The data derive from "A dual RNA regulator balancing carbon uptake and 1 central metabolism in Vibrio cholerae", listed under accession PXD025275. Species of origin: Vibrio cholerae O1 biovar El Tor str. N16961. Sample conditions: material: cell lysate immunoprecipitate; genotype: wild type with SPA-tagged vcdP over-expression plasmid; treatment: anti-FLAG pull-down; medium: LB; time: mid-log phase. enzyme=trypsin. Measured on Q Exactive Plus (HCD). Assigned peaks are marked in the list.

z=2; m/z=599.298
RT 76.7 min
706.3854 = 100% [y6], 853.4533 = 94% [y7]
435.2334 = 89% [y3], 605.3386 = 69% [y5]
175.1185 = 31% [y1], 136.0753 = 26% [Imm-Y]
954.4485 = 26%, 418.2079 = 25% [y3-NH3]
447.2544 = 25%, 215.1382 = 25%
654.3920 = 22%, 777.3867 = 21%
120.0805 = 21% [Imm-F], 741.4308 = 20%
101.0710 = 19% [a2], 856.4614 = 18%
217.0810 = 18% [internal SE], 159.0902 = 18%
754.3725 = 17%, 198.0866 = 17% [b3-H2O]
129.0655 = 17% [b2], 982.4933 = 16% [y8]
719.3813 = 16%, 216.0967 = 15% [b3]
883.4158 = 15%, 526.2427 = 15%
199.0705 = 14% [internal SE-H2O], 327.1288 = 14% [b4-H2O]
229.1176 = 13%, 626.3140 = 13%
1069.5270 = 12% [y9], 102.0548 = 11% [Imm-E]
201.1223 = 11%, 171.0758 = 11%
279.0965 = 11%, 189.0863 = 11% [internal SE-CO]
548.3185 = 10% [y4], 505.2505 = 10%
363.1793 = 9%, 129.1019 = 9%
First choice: GASEFTGIPYR
Chance of being right: 99%
PTMs: none | Calculated monoisotopic mass: 1196.5826 Da | Backbone bonds with an ion: 8 of 10 | Source protein: HTH cro/C1-type domain-containing protein (VC_1803, Q9KR43) | Position in protein: 20-30 | Organism: Vibrio cholerae | Observed mass: 1196.581 Da | Stretches of unproven order: G1-A2, P9-Y10